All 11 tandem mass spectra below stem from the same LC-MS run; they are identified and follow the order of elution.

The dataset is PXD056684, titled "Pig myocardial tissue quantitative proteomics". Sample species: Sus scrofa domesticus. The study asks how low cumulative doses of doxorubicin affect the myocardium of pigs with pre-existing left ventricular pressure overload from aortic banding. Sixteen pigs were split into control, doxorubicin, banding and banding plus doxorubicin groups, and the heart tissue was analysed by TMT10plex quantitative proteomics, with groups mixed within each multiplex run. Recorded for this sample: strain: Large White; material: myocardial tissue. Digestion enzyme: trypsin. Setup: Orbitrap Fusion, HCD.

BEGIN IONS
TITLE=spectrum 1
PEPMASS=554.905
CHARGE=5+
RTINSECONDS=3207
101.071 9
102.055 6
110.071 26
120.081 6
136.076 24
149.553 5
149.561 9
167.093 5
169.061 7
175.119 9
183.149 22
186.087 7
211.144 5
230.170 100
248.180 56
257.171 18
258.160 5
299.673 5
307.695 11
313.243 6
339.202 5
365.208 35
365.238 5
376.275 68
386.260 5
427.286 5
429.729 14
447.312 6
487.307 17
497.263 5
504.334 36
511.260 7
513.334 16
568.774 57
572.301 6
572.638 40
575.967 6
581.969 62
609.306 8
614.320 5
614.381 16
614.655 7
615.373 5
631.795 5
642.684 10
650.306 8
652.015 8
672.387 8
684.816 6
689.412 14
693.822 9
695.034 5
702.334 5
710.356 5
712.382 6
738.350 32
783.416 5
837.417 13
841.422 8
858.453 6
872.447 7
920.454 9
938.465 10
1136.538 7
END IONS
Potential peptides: {"(+229.16)-ERVDEYDYSK(+229.16)PIQGQQK(+229.16)": "98%"}
Modified residues: a TMT 6/10/11-plex tag on the N-terminus, a TMT 6/10/11-plex tag on K10 and a TMT 6/10/11-plex tag on K17; Intensity explained: 63%; Observed mass: 2769.489 Da
Marked peaks: 376.275 is y1, 504.334 is y2, 689.412 is y4, 258.160 is b2^2+, 614.381 is b3, 307.695 is b3^2+, 365.208 is b4^2+, 858.453 is b5, 429.729 is b5^2+, 511.260 is b6^2+, 1136.538 is b7, 568.774 is b7^2+, 650.306 is b8^2+, 693.822 is b9^2+, 872.447 is b10^2+, 581.969 is b10^3+, 614.320 is b11^3+, 652.015 is b12^3+, 487.307 is y2-NH3, 672.387 is y4-NH3, 712.382 is b4-NH3, 841.422 is b5-NH3, 684.816 is b9-H2O^2+, 183.149 is int(PI-CO), 186.087 is int(QG), 211.144 is int(PI), 339.202 is int(PIQ), 101.071 is imm. Q, 102.055 is imm. E, 136.076 is imm. Y, 230.170 is cleaved tag, 614.655 is b11^3+ iso1
Probable co-eluting peptide: (+229.16)-ESYEVTLTHK(+229.16)/3 at m/z 555.65, with 513.334 is y2, 609.306 is b3, 738.350 is b4, 837.417 is b5, 938.465 is b6

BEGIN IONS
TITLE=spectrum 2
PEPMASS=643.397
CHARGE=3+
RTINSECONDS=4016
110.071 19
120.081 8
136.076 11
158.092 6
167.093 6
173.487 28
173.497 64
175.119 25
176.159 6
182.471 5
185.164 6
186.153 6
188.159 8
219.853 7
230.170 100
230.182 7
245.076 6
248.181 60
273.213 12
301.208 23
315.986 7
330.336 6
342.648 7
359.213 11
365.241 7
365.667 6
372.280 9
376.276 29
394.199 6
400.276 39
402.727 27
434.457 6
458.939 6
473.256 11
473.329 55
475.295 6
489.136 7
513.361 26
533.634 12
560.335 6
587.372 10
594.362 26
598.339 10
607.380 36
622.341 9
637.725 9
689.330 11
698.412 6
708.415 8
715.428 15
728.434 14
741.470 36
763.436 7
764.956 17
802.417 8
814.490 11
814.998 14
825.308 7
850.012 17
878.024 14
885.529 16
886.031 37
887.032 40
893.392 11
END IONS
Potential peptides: {"(+229.16)-AVLIDK(+229.16)DQNPK(+229.16)": "99%"}
Modified residues: a TMT 6/10/11-plex tag on the N-terminus, a TMT 6/10/11-plex tag on K6 and a TMT 6/10/11-plex tag on K11; Intensity explained: 45%; Observed mass: 1927.169 Da
Marked peaks: 376.276 is y1, 473.329 is y2, 587.372 is y3, 715.428 is y4, 594.362 is y6^2+, 708.415 is y8^2+, 764.956 is y9^2+, 814.490 is y10^2+, 301.208 is b1, 400.276 is b2, 513.361 is b3, 741.470 is b5, 607.380 is b7^2+, 728.434 is b9^2+, 273.213 is a1, 372.280 is a2, 637.725 is prec-NH3^3+, 230.170 is cleaved tag, 814.998 is y10^2+ iso1

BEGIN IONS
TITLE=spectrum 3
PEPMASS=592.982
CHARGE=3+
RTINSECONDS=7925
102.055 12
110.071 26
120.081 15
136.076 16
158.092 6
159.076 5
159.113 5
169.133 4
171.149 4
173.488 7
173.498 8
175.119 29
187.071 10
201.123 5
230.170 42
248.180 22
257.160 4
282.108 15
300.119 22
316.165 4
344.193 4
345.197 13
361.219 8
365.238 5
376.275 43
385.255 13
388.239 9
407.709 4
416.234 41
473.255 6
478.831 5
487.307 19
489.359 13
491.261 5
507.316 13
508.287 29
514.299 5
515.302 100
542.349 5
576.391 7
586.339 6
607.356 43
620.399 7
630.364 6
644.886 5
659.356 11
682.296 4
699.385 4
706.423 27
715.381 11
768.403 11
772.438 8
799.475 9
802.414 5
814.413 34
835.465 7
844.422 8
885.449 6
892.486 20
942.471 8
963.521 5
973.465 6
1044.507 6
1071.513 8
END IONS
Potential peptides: {"(+229.16)-DAVPSDAGEVVFSVR": "99%"}
Modified residues: a TMT 6/10/11-plex tag on the N-terminus; Intensity explained: 63%; Observed mass: 1775.924 Da
Marked peaks: 175.119 is y1, 361.219 is y3, 508.287 is y4, 607.356 is y5, 706.423 is y6, 835.465 is y7, 892.486 is y8, 963.521 is y9, 345.197 is b1, 416.234 is b2, 515.302 is b3, 699.385 is b5, 814.413 is b6, 885.449 is b7, 942.471 is b8, 1071.513 is b9, 158.092 is y1-NH3, 257.160 is y2-NH3, 344.193 is y3-NH3, 491.261 is y4-NH3, 388.239 is a2, 487.307 is a3, 159.076 is int(DA-CO), 187.071 is int(DA), 282.108 is int(PSD-H2O), 300.119 is int(PSD), 102.055 is imm. E, 120.081 is imm. F, 230.170 is cleaved tag
Probable co-eluting peptide: (+229.16)-ENLEEEAIIMK(+229.16)/3 at m/z 593.00, with 376.275 is y1, 473.255 is b2, 507.316 is y2, 586.339 is b3, 620.399 is y3, 715.381 is b4, 844.422 is b5, 973.465 is b6, 1044.507 is b7

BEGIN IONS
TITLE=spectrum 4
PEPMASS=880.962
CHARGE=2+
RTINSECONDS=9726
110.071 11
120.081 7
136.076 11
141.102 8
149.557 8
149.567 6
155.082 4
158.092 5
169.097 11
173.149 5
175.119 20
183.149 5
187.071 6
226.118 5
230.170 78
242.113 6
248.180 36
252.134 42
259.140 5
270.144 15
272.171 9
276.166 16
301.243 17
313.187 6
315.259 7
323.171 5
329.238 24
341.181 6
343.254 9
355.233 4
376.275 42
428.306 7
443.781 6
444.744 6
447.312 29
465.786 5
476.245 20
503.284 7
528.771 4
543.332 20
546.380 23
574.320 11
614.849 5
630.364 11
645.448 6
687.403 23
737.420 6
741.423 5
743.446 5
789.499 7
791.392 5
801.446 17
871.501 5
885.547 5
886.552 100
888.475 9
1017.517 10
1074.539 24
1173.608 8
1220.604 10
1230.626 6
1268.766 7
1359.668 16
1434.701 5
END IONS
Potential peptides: {"(+229.16)-DSVREGGSGEAVRGR": "90%"}
Modified residues: a TMT 6/10/11-plex tag on the N-terminus; Intensity explained: 21%; Observed mass: 1759.909 Da
Marked peaks: 175.119 is y1, 888.475 is y9, 444.744 is y9^2+, 1230.626 is y12, 687.403 is b4, 1017.517 is b8, 1074.539 is b9, 158.092 is y1-NH3, 528.771 is b9-H2O^2+, 230.170 is cleaved tag

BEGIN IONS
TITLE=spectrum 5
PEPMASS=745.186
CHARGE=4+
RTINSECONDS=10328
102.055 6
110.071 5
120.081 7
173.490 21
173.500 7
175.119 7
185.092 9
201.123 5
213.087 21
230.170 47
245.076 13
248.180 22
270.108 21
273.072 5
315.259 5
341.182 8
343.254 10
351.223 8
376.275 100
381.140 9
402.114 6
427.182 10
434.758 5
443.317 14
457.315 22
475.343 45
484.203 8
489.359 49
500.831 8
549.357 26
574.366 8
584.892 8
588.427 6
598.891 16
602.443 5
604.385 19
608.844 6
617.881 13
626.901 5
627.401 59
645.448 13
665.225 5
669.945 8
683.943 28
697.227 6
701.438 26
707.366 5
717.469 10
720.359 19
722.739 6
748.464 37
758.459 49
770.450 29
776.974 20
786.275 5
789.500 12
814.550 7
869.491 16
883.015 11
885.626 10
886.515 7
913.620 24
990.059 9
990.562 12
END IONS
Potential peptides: {"(+229.16)-IK(+229.16)GGVPSVGLEGPDVDLQGPDLK(+229.16)": "99%"}
Modified residues: a TMT 6/10/11-plex tag on the N-terminus, a TMT 6/10/11-plex tag on K2 and a TMT 6/10/11-plex tag on K23; Intensity explained: 66%; Observed mass: 2976.715 Da
Marked peaks: 376.275 is y1, 489.359 is y2, 604.385 is y3, 701.438 is y4, 351.223 is y4^2+, 758.459 is y5, 886.515 is y6, 343.254 is b1, 814.550 is b4, 913.620 is b5, 457.315 is b5^2+, 549.357 is b7^2+, 598.891 is b8^2+, 627.401 is b9^2+, 683.943 is b10^2+, 748.464 is b11^2+, 776.974 is b12^2+, 883.015 is b14^2+, 990.059 is b16^2+, 869.491 is y6-NH3, 434.758 is y6-H2O^2+, 315.259 is a1, 885.626 is a5, 185.092 is int(PS), 213.087 is int(PD), 270.108 is int(GPD), 341.182 is int(GVPS), 427.182 is int(PDVD), 102.055 is imm. E, 230.170 is cleaved tag, 990.562 is b16^2+ iso1

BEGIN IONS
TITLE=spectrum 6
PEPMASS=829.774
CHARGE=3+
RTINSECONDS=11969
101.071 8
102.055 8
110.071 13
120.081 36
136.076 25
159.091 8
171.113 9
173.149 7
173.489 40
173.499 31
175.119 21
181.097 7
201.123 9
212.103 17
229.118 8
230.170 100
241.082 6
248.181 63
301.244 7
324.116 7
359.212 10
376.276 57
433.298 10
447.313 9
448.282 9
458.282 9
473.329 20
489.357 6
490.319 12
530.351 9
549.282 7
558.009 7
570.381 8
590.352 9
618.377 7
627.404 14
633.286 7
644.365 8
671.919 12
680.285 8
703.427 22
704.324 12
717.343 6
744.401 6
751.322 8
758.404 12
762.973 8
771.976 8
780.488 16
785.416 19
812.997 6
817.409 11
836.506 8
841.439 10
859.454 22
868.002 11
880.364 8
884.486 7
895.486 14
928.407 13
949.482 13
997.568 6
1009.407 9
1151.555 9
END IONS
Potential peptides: {"(+229.16)-EVWNTYELDLVNYQNK(+229.16) as its M+1 isotope": "90%"}
Modified residues: a TMT 6/10/11-plex tag on the N-terminus and a TMT 6/10/11-plex tag on K16; Intensity explained: 34%; Observed mass: 2486.300 Da (M+1 peak)
Marked peaks: 376.276 is y1, 490.319 is y2, 618.377 is y3, 895.486 is y5, 359.212 is b1, 458.282 is b2, 644.365 is b3, 758.404 is b4, 859.454 is b5, 1151.555 is b7, 841.439 is b5-H2O, 101.071 is imm. Q, 102.055 is imm. E, 136.076 is imm. Y, 159.091 is imm. W, 230.170 is cleaved tag

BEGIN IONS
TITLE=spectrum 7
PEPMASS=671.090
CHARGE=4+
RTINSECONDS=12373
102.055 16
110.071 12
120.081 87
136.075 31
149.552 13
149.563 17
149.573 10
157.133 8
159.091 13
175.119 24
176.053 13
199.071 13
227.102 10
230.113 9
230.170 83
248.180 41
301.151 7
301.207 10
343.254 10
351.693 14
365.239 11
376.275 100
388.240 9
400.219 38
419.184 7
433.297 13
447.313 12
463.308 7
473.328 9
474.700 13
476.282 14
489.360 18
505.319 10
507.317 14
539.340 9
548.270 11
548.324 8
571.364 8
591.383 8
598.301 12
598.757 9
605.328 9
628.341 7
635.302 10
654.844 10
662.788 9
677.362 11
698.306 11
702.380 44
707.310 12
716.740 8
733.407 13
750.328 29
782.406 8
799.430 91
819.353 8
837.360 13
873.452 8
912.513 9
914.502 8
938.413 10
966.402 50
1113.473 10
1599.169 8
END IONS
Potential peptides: {"(+229.16)-ASC(+57.02)SDSEFTQALTAALPPESLTR": "99%"}
Modified residues: a TMT 6/10/11-plex tag on the N-terminus and carbamidomethylation on C3; Intensity explained: 53%; Observed mass: 2680.331 Da
Marked peaks: 175.119 is y1, 476.282 is y4, 605.328 is y5, 702.380 is y6, 351.693 is y6^2+, 799.430 is y7, 400.219 is y7^2+, 912.513 is y8, 301.207 is b1, 388.240 is b2, 548.270 is b3, 635.302 is b4, 750.328 is b5, 837.360 is b6, 966.402 is b7, 1113.473 is b8, 782.406 is y7-NH3, 819.353 is b6-H2O, 938.413 is a7, 227.102 is int(PE), 230.113 is int(TQ), 301.151 is int(TQA), 102.055 is imm. E, 120.081 is imm. F, 230.170 is cleaved tag

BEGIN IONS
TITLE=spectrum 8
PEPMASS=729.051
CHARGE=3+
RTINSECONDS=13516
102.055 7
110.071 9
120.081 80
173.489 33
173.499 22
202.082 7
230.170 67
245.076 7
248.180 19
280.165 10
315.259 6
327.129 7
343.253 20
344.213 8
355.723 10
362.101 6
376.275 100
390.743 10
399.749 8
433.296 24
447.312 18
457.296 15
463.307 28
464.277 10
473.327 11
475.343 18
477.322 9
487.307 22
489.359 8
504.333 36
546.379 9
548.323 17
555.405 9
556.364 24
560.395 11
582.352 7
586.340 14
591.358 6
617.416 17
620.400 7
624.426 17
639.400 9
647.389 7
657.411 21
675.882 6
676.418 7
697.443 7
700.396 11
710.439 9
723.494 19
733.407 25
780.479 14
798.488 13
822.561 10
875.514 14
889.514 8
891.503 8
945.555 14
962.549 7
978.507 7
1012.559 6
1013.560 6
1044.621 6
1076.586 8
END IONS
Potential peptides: {"(+229.16)-NLVTAFSNMDDMLQK(+229.16)": "99%"}
Modified residues: a TMT 6/10/11-plex tag on the N-terminus and a TMT 6/10/11-plex tag on K15; Intensity explained: 44%; Observed mass: 2184.131 Da
Marked peaks: 376.275 is y1, 504.333 is y2, 617.416 is y3, 978.507 is y6, 344.213 is b1, 457.296 is b2, 556.364 is b3, 657.411 is b4, 875.514 is b6, 962.549 is b7, 1076.586 is b8, 487.307 is y2-NH3, 639.400 is b4-H2O, 710.439 is b5-H2O, 362.101 is int(MDD), 120.081 is imm. F, 230.170 is cleaved tag

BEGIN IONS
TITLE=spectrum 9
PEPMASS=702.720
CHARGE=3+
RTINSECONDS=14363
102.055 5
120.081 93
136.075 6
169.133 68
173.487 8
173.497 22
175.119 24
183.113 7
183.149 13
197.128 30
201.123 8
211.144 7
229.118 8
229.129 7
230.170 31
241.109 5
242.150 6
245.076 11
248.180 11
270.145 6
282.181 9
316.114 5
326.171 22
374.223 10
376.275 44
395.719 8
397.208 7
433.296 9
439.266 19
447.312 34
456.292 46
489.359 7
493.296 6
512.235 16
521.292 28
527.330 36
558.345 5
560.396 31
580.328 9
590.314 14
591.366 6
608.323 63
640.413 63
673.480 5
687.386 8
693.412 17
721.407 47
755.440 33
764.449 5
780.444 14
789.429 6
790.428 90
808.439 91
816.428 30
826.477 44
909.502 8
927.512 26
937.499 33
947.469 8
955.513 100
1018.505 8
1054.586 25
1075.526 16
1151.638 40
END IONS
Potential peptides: {"(+229.16)-GSFSLSFPVEADLAPIAR": "99%"}
Modified residues: a TMT 6/10/11-plex tag on the N-terminus; Intensity explained: 80%; Observed mass: 2105.138 Da
Marked peaks: 175.119 is y1, 456.292 is y4, 527.330 is y5, 640.413 is y6, 755.440 is y7, 826.477 is y8, 1054.586 is y10, 374.223 is b2, 521.292 is b3, 608.323 is b4, 721.407 is b5, 808.439 is b6, 955.513 is b7, 1151.638 is b9, 229.129 is y2-NH3, 439.266 is y4-NH3, 590.314 is b4-H2O, 790.428 is b6-H2O, 937.499 is b7-H2O, 493.296 is a3, 580.328 is a4, 693.412 is a5, 780.444 is a6, 927.512 is a7, 169.133 is int(PV-CO), 183.113 is int(SL-H2O), 183.149 is int(PI-CO), 197.128 is int(PV), 201.123 is int(SL), 211.144 is int(PI), 229.118 is int(VE), 282.181 is int(LAP), 316.114 is int(EAD), 326.171 is int(PVE), 397.208 is int(PVEA), 512.235 is int(PVEAD), 102.055 is imm. E, 120.081 is imm. F, 230.170 is cleaved tag
Probable co-eluting peptide: (+229.16)-NLTEEMAGLDEIIAK(+229.16)/3 at m/z 702.39, with 376.275 is y1, 447.312 is y2, 558.345 is b3, 560.396 is y3, 673.480 is y4, 687.386 is b4, 816.428 is b5, 947.469 is b6, 1018.505 is b7, 1075.526 is b8

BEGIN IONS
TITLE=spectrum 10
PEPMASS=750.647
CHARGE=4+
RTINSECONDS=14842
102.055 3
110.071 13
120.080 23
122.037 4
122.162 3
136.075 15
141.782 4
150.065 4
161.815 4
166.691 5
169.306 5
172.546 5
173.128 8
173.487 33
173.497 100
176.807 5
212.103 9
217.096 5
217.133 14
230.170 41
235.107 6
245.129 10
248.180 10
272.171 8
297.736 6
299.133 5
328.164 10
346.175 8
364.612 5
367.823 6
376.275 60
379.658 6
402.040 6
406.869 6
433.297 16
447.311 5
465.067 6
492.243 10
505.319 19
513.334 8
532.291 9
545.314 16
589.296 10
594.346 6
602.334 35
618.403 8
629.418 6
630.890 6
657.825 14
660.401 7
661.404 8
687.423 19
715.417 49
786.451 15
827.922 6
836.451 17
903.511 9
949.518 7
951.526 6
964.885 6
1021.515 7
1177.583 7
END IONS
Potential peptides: {"(+229.16)-SLDGIPFTVDAGGLIHC(+57.02)IEDFHK(+229.16)": "90%"}
Modified residues: a TMT 6/10/11-plex tag on the N-terminus, carbamidomethylation on C17 and a TMT 6/10/11-plex tag on K23; Intensity explained: 41%; Observed mass: 2998.559 Da
Marked peaks: 376.275 is y1, 513.334 is y2, 660.401 is y3, 1177.583 is y7, 589.296 is y7^2+, 657.825 is y8^2+, 827.922 is y12^2+, 545.314 is b3, 602.334 is b4, 715.417 is b5, 687.423 is a5, 328.164 is int(PFT-H2O), 346.175 is int(PFT), 102.055 is imm. E, 110.071 is imm. H, 120.080 is imm. F, 230.170 is cleaved tag

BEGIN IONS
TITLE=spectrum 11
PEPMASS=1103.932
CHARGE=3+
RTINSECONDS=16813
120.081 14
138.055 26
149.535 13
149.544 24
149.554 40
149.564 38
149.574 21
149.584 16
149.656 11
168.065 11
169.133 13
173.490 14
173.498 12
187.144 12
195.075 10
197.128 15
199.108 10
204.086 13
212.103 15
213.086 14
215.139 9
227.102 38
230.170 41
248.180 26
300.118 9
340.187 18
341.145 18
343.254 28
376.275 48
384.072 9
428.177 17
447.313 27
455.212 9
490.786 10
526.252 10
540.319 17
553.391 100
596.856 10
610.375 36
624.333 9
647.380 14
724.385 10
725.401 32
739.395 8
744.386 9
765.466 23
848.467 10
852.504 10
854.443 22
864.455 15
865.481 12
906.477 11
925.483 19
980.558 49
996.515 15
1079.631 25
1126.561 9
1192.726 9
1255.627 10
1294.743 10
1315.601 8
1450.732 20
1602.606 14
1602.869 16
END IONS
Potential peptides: {"(+229.16)-LPIPDSQVITINPELPVEEAAEDYAK(+229.16)": "99%"}
Modified residues: a TMT 6/10/11-plex tag on the N-terminus and a TMT 6/10/11-plex tag on K26; Intensity explained: 48%; Observed mass: 3308.774 Da
Marked peaks: 376.275 is y1, 447.313 is y2, 610.375 is y3, 725.401 is y4, 854.443 is y5, 925.483 is y6, 996.515 is y7, 1450.732 is y11, 343.254 is b1, 553.391 is b3, 765.466 is b5, 852.504 is b6, 980.558 is b7, 1079.631 is b8, 300.118 is int(PDS), 340.187 is int(PEL), 341.145 is int(NPE), 428.177 is int(PDSQ), 455.212 is int(PVEE), 526.252 is int(PVEEA), 230.170 is cleaved tag